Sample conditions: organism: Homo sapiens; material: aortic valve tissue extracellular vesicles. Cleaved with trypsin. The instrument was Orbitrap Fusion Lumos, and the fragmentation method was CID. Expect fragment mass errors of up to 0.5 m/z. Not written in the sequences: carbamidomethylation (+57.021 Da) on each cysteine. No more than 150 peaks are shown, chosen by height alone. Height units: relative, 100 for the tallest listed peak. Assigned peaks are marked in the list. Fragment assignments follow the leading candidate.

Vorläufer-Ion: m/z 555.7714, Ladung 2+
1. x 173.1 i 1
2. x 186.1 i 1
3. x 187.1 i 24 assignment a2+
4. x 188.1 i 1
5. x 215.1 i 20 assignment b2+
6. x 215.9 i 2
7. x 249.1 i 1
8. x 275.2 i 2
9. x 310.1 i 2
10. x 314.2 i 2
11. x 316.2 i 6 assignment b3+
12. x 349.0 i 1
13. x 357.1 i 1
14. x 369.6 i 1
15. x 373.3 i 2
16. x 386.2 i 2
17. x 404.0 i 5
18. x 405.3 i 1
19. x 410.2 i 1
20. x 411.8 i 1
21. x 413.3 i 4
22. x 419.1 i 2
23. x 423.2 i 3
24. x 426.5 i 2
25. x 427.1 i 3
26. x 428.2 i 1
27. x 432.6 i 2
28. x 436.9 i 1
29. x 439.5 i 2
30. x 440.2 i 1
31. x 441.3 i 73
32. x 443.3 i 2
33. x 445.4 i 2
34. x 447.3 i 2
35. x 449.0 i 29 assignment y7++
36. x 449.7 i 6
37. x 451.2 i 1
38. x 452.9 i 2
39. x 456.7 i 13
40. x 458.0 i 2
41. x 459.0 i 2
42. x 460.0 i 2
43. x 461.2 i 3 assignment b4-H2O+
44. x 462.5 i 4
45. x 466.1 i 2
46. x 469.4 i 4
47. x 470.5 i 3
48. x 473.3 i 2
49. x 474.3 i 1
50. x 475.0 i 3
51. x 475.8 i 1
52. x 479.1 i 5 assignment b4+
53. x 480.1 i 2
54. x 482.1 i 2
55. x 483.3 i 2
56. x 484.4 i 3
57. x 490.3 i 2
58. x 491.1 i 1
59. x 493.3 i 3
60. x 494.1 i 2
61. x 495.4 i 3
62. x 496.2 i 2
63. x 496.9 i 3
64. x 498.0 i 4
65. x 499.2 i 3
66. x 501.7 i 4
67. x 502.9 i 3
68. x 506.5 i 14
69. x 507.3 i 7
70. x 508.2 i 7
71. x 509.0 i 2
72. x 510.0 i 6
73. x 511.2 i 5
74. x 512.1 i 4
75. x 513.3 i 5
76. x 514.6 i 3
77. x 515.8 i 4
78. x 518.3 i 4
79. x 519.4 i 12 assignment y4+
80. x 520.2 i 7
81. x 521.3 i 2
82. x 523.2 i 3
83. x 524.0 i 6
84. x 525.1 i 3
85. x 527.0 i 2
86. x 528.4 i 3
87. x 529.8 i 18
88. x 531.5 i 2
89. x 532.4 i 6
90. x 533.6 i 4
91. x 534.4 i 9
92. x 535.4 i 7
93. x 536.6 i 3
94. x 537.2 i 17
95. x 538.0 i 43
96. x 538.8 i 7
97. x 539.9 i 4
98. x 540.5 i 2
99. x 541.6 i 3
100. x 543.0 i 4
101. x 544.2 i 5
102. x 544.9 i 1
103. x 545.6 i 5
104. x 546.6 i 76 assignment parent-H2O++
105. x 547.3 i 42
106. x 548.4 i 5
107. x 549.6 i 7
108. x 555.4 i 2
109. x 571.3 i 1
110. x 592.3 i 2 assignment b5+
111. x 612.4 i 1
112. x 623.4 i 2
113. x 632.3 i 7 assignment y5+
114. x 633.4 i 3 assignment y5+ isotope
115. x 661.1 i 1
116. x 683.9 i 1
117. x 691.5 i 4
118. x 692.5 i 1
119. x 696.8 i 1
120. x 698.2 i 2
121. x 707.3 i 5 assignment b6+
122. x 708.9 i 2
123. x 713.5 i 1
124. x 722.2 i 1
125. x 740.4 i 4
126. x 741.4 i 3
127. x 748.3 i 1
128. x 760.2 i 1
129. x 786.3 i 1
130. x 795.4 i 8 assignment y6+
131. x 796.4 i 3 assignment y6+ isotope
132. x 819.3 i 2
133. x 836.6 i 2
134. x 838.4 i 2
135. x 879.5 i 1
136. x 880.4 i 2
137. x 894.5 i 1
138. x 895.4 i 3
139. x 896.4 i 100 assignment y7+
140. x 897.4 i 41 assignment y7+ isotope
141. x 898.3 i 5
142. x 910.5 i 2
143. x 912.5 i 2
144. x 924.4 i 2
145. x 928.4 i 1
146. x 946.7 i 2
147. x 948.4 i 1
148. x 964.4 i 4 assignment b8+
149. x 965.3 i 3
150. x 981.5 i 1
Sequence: TITM[Dioxidation]LDEQK, high, 90%
Calculated mass: 1109.5274 Da
Bonds covered: 6 of 8
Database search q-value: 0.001
Source protein: Synaptosomal-associated protein 23 (SNAP23, O00161)
Taxon: Homo sapiens
Residues whose order the peaks leave open: T1-I2, E7-Q8